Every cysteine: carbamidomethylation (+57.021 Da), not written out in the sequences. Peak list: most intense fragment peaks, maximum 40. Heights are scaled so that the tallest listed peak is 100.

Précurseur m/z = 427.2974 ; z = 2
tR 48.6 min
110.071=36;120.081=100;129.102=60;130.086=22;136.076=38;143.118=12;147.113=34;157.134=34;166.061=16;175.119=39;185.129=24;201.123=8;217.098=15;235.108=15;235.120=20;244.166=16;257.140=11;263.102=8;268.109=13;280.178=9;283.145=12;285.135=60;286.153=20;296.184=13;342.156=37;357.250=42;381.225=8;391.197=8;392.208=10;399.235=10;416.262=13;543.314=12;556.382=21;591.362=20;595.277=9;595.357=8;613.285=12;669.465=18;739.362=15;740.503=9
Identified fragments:
| m/z | ion |
|---|---|
| 129.10 | y1-H2O+ |
| 130.09 | y1-NH3+ |
| 147.11 | y1+ |
| 157.13 | a2+ |
| 185.13 | b2+ |
| 244.17 | y2+ |
| 556.38 | y5+ |
| 669.47 | y6+ |
| 740.50 | y7+ |
Match: LALALKPK
Estimated confidence: firm
Molecular formula: C41H76N10O9 | Calculated mass: 852.5797 Da | Error: +0.7 ppm | Share of listed intensity explained: 27% | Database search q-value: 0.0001 | Taxon: Dehalobacter restrictus

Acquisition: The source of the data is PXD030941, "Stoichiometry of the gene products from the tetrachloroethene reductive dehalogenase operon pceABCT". Origin (species): Dehalobacter restrictus. Proteins were subjected to digestion with trypsin. The mass spectrometer used was Orbitrap Exploris 480, with HCD as the fragmentation method.